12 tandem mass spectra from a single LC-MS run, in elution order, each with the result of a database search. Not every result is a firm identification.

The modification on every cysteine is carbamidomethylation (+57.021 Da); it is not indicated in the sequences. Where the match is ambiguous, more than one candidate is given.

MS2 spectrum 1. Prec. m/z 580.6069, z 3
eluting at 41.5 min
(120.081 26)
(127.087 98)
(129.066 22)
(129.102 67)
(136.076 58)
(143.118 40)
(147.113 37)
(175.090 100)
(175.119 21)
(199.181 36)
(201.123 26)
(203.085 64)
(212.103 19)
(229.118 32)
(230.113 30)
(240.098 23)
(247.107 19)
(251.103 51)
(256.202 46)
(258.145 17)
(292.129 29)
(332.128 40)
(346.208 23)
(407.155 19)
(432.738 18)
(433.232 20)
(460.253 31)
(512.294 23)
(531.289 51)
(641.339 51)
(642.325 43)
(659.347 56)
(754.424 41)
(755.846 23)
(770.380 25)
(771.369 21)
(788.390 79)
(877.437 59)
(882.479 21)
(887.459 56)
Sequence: AMEYQTQVEQANAQK isolated at M+1 - almost certain, 99%
PTMs: none
Monoisotopic mass: 1737.7992 Da
Intensity explained: 58%
Protein: Ankyrin repeat protein 1 (GL50803_0017551, A8BPT2)
Location: 595-609
Organism: Giardia intestinalis
Precursor neutral mass: 1738.799 Da (M+1 peak)
Fragment assignments: 175.090 is a2, 788.390 is y7, 129.102 is y1-H2O, 203.085 is b2, 136.076 is imm Y, 887.459 is y8, 659.347 is y6, 531.289 is y5, 642.325 is y6-NH3, 332.128 is b3, 147.113 is y1, 229.118 is int VE, 460.253 is y4, 230.113 is int QT, 292.129 is int YQ, 201.123 is int VE-CO, 770.380 is y7-H2O, 346.208 is y3, 771.369 is y7-NH3, 212.103 is int QT-H2O, 258.145 is y2-NH3

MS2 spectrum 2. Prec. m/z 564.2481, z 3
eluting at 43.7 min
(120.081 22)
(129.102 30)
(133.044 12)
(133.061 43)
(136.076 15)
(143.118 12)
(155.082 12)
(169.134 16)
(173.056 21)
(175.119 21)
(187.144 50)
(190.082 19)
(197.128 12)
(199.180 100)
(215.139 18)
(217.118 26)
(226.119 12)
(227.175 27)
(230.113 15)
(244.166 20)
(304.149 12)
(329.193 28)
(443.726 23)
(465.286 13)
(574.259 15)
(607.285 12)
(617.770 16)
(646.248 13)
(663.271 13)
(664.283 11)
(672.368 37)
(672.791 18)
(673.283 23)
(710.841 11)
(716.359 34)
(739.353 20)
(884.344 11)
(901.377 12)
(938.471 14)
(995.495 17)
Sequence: KDKSGYECDCGTAAK isolated at M+1 - about even, 60%
Precursor neutral mass: 1689.722 Da (M+1 peak)
Fragment assignments: 129.102 is y1-H2O, 136.076 is imm Y, 304.149 is y6²⁺, 226.119 is b2-H2O, 133.044 is imm C(cam), 607.285 is y6

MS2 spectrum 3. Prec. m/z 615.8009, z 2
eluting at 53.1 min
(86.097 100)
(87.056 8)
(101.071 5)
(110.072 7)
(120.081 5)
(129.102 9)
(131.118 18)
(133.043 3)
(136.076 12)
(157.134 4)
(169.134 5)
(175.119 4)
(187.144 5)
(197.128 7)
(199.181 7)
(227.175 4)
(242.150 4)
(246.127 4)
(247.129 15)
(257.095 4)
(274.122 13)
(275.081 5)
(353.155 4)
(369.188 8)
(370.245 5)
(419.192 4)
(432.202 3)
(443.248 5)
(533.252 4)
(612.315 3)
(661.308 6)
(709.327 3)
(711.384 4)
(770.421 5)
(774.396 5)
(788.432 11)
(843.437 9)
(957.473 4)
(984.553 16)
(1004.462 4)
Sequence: LCNPTYLHVN - about even, 50%
Precursor neutral mass: 1229.587 Da
Fragment assignments: 86.097 is imm L/I, 274.122 is b2, 136.076 is imm Y, 843.437 is y7, 369.188 is y3, 87.056 is imm N, 110.072 is imm H, 275.081 is int CN, 957.473 is y8, 246.127 is a2, 711.384 is int PTYLHV, 612.315 is int PTYLH, 133.043 is imm C(cam)

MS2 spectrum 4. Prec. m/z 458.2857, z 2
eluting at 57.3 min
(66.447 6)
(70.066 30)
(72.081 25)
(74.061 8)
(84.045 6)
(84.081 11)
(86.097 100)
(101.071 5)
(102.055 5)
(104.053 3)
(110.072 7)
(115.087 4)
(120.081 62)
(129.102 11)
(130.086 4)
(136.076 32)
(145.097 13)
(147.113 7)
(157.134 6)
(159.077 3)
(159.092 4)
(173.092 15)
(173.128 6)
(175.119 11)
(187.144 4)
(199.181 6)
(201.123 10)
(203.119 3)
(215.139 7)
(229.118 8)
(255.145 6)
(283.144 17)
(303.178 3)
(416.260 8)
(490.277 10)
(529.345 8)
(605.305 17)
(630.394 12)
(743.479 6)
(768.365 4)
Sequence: TALTILAGR - almost certain, 99%
PTMs: none
Monoisotopic mass: 914.5549 Da
Error: +2.1 ppm
Intensity explained: 36%
Protein: Sec31 (GL50803_002562, A8BR71)
Location: 623-631
Organism: Giardia intestinalis
Precursor neutral mass: 914.557 Da
Specificity: one end was not made by the enzyme
Fragment assignments: 86.097 is imm L/I, 173.092 is b2, 145.097 is a2, 630.394 is y6, 175.119 is y1, 416.260 is y4, 529.345 is y5, 74.061 is a1, 743.479 is y7, 303.178 is y3

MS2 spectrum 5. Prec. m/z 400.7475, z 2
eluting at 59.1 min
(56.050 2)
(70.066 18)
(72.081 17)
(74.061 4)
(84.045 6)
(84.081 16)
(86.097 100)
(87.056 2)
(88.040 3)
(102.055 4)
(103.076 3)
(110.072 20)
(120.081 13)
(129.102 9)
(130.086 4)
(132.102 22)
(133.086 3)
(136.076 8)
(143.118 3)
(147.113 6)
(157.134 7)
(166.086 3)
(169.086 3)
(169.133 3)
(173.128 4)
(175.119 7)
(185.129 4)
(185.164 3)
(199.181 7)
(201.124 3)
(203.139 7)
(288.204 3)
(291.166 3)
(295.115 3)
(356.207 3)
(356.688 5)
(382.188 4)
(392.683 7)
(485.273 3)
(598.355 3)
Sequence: KNELLAL - less likely, 25%
Precursor neutral mass: 799.480 Da
Fragment assignments: 86.097 is imm L/I, 132.102 is y1, 84.081 is imm K-NH3, 203.139 is y2, 84.045 is imm E-H2O, 102.055 is imm E, 185.129 is y2-H2O, 485.273 is b4, 598.355 is b5, 291.166 is b5-NH3²⁺, 87.056 is imm N

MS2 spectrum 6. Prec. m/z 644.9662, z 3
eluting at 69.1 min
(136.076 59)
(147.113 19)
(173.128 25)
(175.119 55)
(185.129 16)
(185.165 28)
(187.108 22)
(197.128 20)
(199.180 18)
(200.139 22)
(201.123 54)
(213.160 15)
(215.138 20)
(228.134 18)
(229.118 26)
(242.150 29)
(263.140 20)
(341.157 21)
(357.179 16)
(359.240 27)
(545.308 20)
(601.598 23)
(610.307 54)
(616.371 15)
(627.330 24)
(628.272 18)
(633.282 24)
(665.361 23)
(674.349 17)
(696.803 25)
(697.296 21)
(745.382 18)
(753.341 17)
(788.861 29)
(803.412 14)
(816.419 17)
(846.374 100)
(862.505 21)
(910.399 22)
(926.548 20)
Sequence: LQDALHAACDAAEADALR with a sodium ion in place of a proton (+21.982 Da); the site is not settled - highly likely, 90%
Protein: Ankyrin repeat protein 1 (GL50803_0041212, A0A644EYT1)
Location: 487-504
Organism: Giardia intestinalis
Precursor neutral mass: 1931.877 Da
Fragment assignments: 846.374 is y16²⁺, 175.119 is y1, 788.861 is y15²⁺, 242.150 is b2, 359.240 is y3, 696.803 is y13²⁺, 910.399 is y17²⁺, 545.308 is y5, 628.272 is y12²⁺, 745.382 is y7, 816.419 is y8, 674.349 is y6, 753.341 is y14²⁺, 357.179 is b3, 185.129 is int AL, 803.412 is b8-NH3

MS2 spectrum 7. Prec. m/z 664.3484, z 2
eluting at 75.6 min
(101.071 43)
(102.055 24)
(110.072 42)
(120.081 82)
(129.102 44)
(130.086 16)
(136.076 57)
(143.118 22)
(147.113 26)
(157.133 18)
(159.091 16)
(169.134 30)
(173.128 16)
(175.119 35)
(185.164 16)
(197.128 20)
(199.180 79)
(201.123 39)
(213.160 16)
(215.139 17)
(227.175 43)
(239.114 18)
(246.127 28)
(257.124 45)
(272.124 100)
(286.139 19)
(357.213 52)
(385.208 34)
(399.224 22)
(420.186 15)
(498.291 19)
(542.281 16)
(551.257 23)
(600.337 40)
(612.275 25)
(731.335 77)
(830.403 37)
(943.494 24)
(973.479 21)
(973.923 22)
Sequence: VGDIIVPDVYHT - almost certain, 99%
PTMs: none
Monoisotopic mass: 1326.6820 Da
Error: +0.2 ppm
Intensity explained: 64%
Protein: Uridine phosphorylase 1 (GL50803_009779, E2RU95)
Location: 114-125
Organism: Giardia intestinalis
Precursor neutral mass: 1326.682 Da
Specificity: one end was not made by the enzyme
Fragment assignments: 272.124 is b3, 199.180 is int II-CO, 731.335 is y6, 136.076 is imm Y, 357.213 is a4, 257.124 is y2, 129.102 is a2, 227.175 is int II, 110.072 is imm H, 830.403 is y7, 385.208 is b4, 169.134 is int VP-CO, 612.275 is int PDVYH, 102.055 is y1-H2O, 943.494 is y8, 399.224 is int GDII, 197.128 is int VP, 286.139 is int GDI, 498.291 is b5, 239.114 is y2-H2O, 185.164 is int IV-CO, 213.160 is int IV, 420.186 is y3

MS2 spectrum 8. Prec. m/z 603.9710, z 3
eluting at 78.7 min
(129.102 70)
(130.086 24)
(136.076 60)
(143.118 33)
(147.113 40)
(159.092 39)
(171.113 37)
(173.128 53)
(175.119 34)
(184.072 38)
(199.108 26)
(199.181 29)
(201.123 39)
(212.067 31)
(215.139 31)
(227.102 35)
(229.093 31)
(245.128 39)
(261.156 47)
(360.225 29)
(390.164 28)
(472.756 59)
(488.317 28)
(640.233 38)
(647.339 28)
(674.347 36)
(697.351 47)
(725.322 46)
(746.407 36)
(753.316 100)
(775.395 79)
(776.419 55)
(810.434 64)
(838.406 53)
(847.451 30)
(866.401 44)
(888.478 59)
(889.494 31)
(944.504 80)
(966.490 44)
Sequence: NNPEYIIPTVDNLASK plus a sodium ion in place of a proton (+21.982 Da), site not determined - highly likely, 90%
Protein: pyruvate dehydrogenase (NADP(+)) (GL50803_00114609, E2RTZ1)
Location: 991-1006
Organism: Giardia intestinalis
Precursor neutral mass: 1808.891 Da
Fragment assignments: 753.316 is b6, 944.504 is y9, 129.102 is y1-H2O, 136.076 is imm Y, 472.756 is y9²⁺, 838.406 is a7, 725.322 is a6, 866.401 is b7, 147.113 is y1, 201.123 is y4-NH3²⁺, 640.233 is b5, 746.407 is y7, 212.067 is b2-NH3, 229.093 is b2, 847.451 is y8, 647.339 is y6, 130.086 is y1-NH3

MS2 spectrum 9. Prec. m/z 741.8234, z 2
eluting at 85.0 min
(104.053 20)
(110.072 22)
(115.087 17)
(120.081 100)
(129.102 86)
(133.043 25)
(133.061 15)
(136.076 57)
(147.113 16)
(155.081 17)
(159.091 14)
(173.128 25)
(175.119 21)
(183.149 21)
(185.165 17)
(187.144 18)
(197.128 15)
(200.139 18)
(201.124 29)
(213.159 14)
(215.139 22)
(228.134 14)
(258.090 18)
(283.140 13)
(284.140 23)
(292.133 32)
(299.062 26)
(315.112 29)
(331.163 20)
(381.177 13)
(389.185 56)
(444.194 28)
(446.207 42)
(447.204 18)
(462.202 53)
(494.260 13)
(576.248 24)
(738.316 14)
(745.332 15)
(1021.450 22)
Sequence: SDKMPWYEGPCL - almost certain, 99%
PTMs: only the fixed ones
Monoisotopic mass: 1481.6319 Da
Error: +0.2 ppm
Intensity explained: 44%
Precursor neutral mass: 1481.632 Da
Specificity: one end was not made by the enzyme
Fragment assignments: 136.076 is imm Y, 389.185 is y3, 462.202 is b4, 446.207 is y4, 292.133 is y2, 315.112 is int GPC, 444.194 is b4-H2O, 133.043 is imm C(cam), 576.248 is int PWYE, 1021.450 is y8, 104.053 is imm M, 331.163 is b3, 447.204 is int PWY, 745.332 is b6, 159.091 is imm W, 738.316 is y6

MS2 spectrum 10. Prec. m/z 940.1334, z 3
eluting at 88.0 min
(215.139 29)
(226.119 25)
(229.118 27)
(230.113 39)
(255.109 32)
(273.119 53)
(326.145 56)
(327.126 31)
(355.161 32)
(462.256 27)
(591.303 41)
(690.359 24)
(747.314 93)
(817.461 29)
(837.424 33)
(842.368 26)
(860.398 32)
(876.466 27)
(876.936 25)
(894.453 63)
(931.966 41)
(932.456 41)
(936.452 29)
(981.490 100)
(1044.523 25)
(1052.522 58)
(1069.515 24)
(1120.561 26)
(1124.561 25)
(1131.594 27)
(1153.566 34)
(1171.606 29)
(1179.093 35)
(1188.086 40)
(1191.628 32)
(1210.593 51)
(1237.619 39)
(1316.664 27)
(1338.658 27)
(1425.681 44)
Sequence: ANSAVESAIVAHELSGAGTASGFVEDTVK isolated at M+1 - almost certain, 99%
PTMs: none
Monoisotopic mass: 2816.3828 Da
Intensity explained: 60%
Protein: Uncharacterized protein (GL50803_0094117, A0A644EYQ7)
Location: 1788-1816
Organism: Giardia intestinalis
Precursor neutral mass: 2817.378 Da (M+1 peak)
Fragment assignments: 981.490 is y9, 894.453 is y8, 1052.522 is y10, 326.145 is b4-H2O, 273.119 is b3, 1210.593 is y12, 1425.681 is y15, 591.303 is y5, 1188.086 is y24²⁺, 1237.619 is y25²⁺, 230.113 is int AGT, 1179.093 is y24-H2O²⁺, 1153.566 is y11, 837.424 is y7, 255.109 is b3-H2O, 327.126 is b4-NH3, 462.256 is y4, 229.118 is int VE, 1316.664 is y27²⁺, 1338.658 is y14, 1044.523 is y21²⁺, 690.359 is y6

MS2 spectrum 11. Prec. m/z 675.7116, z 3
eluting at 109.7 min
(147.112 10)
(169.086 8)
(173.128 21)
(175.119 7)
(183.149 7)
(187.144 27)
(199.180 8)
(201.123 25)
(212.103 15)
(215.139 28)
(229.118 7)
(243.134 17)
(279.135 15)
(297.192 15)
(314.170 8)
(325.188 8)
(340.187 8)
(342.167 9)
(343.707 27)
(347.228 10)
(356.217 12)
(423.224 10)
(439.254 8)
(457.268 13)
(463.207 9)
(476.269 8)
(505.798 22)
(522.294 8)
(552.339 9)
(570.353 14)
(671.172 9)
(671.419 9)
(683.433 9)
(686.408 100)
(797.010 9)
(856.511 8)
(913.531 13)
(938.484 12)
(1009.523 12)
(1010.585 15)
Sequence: TLLELIEDSPGGIPIETVK isolated at M+1 - almost certain, 99%
PTMs: none
Monoisotopic mass: 2023.1089 Da
Intensity explained: 72%
Protein: cyclin-dependent kinase (GL50803_0096616, A0A644F7R8)
Location: 88-106
Organism: Giardia intestinalis
Precursor neutral mass: 2024.113 Da (M+1 peak)
Fragment assignments: 686.408 is y6, 215.139 is b2, 187.144 is a2, 343.707 is y6²⁺, 201.123 is int TV, 505.798 is y10²⁺, 173.128 is int TV-CO, 243.134 is int LE, 1010.585 is y10, 212.103 is int PGG, 570.353 is b5, 457.268 is b4, 913.531 is y9, 356.217 is int LLE, 147.112 is y1, 347.228 is y3, 552.339 is b5-H2O, 683.433 is b6, 325.188 is int PGGI, 439.254 is b4-H2O, 856.511 is y8, 476.269 is y4, 340.187 is int PIE

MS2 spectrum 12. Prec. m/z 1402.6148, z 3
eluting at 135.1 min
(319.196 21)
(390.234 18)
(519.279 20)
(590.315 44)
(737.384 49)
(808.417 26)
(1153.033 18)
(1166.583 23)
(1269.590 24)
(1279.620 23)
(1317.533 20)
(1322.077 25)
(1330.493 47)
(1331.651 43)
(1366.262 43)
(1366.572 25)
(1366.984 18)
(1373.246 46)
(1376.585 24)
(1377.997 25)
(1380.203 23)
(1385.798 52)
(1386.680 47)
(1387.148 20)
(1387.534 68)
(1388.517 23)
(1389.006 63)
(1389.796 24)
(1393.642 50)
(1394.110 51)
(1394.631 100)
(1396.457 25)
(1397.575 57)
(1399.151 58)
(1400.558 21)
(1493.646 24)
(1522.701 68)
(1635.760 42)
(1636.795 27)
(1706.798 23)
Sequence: YASVDPTFNGSFECEFMTQASEALENNDLEAFAEATAK isolated at M+1 - highly likely, 85%
PTMs: only the fixed ones
Monoisotopic mass: 4203.8201 Da
Intensity explained: 30%
Protein: Alpha-SNAP (GL50803_0017224, A8B9B7)
Location: 221-258
Organism: Giardia intestinalis
Precursor neutral mass: 4204.823 Da (M+1 peak)
Fragment assignments: 1522.701 is y14, 1397.575 is b13-H2O, 1393.642 is y13, 737.384 is y7, 590.315 is y6, 1635.760 is y15, 808.417 is y8, 1279.620 is y12, 1706.798 is y16, 319.196 is y3, 519.279 is y5, 390.234 is y4

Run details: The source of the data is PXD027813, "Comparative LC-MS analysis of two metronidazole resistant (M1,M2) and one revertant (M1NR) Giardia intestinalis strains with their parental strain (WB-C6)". Biological source: Giardia lamblia ATCC 50803. Proteomic comparison of two UV-mutagenesis-derived, in vitro selected metronidazole-resistant Giardia intestinalis lines (M1, M2) and a spontaneous sensitive revertant (M1NR) with their parental line WB-C6, to find changes underlying metronidazole resistance. Four replicates per line were grown without metronidazole; M1 was also grown with 20 µM metronidazole. The sample: material: trophozoite cells; medium: TYI-S-33; strain: WB-C6; genotype: parental, metronidazole sensitive. Proteins were proteolysed with trypsin. Spectra were acquired by HCD fragmentation; the instrument was Q Exactive Plus.